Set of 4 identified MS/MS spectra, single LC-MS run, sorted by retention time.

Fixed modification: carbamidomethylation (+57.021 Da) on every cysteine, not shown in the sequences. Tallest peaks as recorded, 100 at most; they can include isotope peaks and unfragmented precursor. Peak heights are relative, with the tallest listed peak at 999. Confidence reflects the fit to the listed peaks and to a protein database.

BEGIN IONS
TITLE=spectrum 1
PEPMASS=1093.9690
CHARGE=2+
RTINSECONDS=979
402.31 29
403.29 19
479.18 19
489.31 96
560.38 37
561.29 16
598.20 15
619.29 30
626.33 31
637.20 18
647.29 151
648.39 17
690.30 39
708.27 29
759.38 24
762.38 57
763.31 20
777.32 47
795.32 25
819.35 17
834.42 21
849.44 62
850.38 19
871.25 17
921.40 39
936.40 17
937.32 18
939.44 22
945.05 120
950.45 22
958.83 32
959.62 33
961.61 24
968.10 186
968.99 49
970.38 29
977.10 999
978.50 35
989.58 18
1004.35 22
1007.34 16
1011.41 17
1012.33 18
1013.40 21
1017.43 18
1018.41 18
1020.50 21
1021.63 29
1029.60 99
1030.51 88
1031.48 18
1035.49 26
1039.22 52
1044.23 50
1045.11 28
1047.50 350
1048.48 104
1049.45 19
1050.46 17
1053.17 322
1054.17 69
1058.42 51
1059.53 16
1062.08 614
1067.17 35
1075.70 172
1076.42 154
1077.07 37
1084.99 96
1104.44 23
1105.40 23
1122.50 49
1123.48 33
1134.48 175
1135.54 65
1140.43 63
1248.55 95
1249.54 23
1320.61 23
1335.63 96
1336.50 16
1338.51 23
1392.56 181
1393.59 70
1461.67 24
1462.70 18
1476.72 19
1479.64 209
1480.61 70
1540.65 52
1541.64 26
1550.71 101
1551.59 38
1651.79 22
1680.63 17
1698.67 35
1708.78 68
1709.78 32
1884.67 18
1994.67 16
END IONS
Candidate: M(ox)SPM(ox)GTASGSNSPTSDSASVQR - 0.99
Annotation: y3 = 402.31 | b4 = 479.18 | y4 = 489.31 | y5 = 560.38 | y5 13C = 561.29 | b6-H2O = 619.29 | b6 = 637.20 | y6 = 647.29 | y6 13C = 648.39 | b7-H2O = 690.30 | b7 = 708.27 | y7 = 762.38 | y7 13C = 763.31 | b8-H2O = 777.32 | b8 = 795.32 | b9-H2O = 834.42 | y8 = 849.44 | y8 13C = 850.38 | b10-H2O = 921.40 | b10 = 939.44 | y9 = 950.45 | y20-H2O(2+) = 968.10 | y20(2+) = 977.10 | y21(2+) = 1020.50 | y10-H2O = 1029.60 | b11-H2O = 1035.49 | y10 = 1047.50 | y10 13C = 1048.48 | parent-H2O(2+) = 1084.99 | b12-H2O = 1122.50 | y11 = 1134.48 | y11 13C = 1135.54 | b12 = 1140.43 | y12 = 1248.55 | y12 13C = 1249.54 | b14-H2O = 1320.61 | y13 = 1335.63 | y13 13C = 1336.50 | b14 = 1338.51 | y14 = 1392.56 | y14 13C = 1393.59 | y15-H2O = 1461.67 | y15 = 1479.64 | y15 13C = 1480.61 | b16 = 1540.65 | b16 13C = 1541.64 | y16 = 1550.71 | y16 13C = 1551.59 | y17 = 1651.79 | b18-H2O = 1680.63 | b18 = 1698.67 | y18 = 1708.78 | y18 13C = 1709.78

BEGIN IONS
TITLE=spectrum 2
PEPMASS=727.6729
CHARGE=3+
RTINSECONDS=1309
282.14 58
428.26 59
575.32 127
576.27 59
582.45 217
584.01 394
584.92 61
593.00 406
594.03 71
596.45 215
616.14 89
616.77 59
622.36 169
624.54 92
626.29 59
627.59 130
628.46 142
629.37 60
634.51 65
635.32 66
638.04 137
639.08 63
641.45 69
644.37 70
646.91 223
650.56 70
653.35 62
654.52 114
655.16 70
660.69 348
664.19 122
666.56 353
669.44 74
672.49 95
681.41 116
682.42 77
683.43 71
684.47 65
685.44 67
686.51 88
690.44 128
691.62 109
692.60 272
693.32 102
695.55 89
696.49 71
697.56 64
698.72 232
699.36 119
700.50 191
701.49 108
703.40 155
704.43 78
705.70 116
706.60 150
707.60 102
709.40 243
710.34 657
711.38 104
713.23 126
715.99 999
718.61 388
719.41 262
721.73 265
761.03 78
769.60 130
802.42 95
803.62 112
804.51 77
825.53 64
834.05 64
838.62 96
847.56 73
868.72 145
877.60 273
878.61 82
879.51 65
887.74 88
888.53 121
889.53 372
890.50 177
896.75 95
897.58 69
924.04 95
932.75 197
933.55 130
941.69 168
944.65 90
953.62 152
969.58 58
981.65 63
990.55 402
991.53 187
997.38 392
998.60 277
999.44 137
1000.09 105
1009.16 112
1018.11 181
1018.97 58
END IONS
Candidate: SPDQSEHTDGHTSVQSVIEK - 0.99
Annotation: b3-H2O = 282.14 | b4 = 428.26 | y5 = 575.32 | y5 13C = 576.27 | y11-H2O(2+) = 584.01 | y11(2+) = 593.00 | b11(2+) = 596.45 | b6-H2O = 626.29 | b6 = 644.37 | b12(2+) = 646.91 | y12(2+) = 650.56 | y18(3+) = 666.56 | y6-H2O = 685.44 | b13(2+) = 690.44 | y6 = 703.40 | y6 13C = 704.43 | y14(2+) = 769.60 | y7 = 802.42 | y15(2+) = 834.05 | b16(2+) = 847.56 | y16(2+) = 877.60 | y8 = 889.53 | y8 13C = 890.50 | y17(2+) = 941.69 | b18(2+) = 953.62 | y9 = 990.55 | y9 13C = 991.53 | b9 = 997.38 | b19(2+) = 1018.11

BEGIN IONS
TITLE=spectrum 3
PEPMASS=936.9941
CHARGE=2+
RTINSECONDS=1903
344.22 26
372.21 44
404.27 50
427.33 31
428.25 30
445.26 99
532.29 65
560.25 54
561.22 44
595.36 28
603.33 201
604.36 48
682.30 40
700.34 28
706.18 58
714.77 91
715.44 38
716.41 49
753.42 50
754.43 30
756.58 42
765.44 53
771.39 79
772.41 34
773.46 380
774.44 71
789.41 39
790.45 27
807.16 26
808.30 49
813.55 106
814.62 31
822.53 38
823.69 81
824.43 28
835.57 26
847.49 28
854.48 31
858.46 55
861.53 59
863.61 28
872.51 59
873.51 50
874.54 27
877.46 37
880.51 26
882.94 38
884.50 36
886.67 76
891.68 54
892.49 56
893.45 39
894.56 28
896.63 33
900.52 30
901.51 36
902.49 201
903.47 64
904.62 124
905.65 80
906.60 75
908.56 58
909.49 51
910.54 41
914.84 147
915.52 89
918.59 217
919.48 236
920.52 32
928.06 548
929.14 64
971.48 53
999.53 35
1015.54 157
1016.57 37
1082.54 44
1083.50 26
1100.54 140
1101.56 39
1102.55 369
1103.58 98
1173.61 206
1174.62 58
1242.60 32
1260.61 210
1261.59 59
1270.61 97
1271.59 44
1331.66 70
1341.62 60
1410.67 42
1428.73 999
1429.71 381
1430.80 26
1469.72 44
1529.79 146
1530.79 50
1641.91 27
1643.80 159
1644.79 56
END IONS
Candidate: TKNTPASASLEGLAQTAGR - 0.99
Annotation: b3 = 344.22 | y4 = 404.27 | b4 = 445.26 | y5 = 532.29 | b6-H2O = 595.36 | y6 = 603.33 | y6 13C = 604.36 | b7-H2O = 682.30 | b7 = 700.34 | y15(2+) = 714.77 | y7 = 716.41 | b8-H2O = 753.42 | b8 = 771.39 | b8 13C = 772.41 | y8 = 773.46 | y8 13C = 774.44 | y17-H2O(2+) = 813.55 | b9 = 858.46 | y9-H2O = 884.50 | y9 = 902.49 | y9 13C = 903.47 | parent-H2O(2+) = 928.06 | b10 = 971.48 | y10 = 1015.54 | y10 13C = 1016.57 | b11-H2O = 1082.54 | b11 = 1100.54 | b11 13C = 1101.56 | y11 = 1102.55 | y11 13C = 1103.58 | y12 = 1173.61 | y12 13C = 1174.62 | y13 = 1260.61 | y13 13C = 1261.59 | b13 = 1270.61 | b13 13C = 1271.59 | y14 = 1331.66 | b14 = 1341.62 | y15-H2O = 1410.67 | y15 = 1428.73 | y15 13C = 1429.71 | b15 = 1469.72 | y16 = 1529.79 | y16 13C = 1530.79 | b17 = 1641.91 | y17 = 1643.80 | y17 13C = 1644.79

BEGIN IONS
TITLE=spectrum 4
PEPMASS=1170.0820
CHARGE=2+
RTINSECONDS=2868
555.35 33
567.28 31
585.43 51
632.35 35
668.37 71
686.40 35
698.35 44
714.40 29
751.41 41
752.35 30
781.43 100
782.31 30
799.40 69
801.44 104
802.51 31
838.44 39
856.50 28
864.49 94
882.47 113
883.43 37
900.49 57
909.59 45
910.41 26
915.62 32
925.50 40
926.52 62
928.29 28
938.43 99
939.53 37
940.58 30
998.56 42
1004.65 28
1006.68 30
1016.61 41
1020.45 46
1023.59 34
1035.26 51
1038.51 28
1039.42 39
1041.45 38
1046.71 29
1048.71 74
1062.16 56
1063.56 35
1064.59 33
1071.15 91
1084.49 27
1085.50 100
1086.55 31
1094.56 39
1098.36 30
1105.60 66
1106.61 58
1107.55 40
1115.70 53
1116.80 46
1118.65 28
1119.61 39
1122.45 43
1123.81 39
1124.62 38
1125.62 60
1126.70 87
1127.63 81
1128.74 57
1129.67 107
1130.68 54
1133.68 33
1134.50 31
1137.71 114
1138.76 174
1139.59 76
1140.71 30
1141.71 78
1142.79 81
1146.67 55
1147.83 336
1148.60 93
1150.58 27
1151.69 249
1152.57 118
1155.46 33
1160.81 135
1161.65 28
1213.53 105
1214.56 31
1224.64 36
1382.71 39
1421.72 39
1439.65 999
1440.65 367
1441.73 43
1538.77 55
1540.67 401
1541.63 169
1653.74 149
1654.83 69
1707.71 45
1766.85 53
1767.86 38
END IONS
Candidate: TPTCLLLTPEGAFHSFGYTAR - 0.99
Annotation: y5 = 567.28 | b6-H2O = 668.37 | b6 = 686.40 | y6 = 714.40 | b7-H2O = 781.43 | b7-H2O 13C = 782.31 | b7 = 799.40 | y7 = 801.44 | y7 13C = 802.51 | b8-H2O = 882.47 | b8-H2O 13C = 883.43 | b8 = 900.49 | y8 = 938.43 | y8 13C = 939.53 | y19(2+) = 1071.15 | y9 = 1085.50 | y9 13C = 1086.55 | b10 = 1126.70 | parent-H2O(2+) = 1160.81 | y11 = 1213.53 | y11 13C = 1214.56 | y13-H2O = 1421.72 | y13 = 1439.65 | y13 13C = 1440.65 | b14 = 1538.77 | y14 = 1540.67 | y14 13C = 1541.63 | y15 = 1653.74 | y15 13C = 1654.83 | y16 = 1766.85 | y16 13C = 1767.86

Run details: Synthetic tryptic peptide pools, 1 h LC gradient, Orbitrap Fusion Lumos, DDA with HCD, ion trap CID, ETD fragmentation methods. The sample: run type: standard; material: synthetic tryptic peptide pool. The data were collected using CID fragmentation. Fragment masses are of low resolution, good to about 0.5 m/z. Origin: chemical peptide synthesis.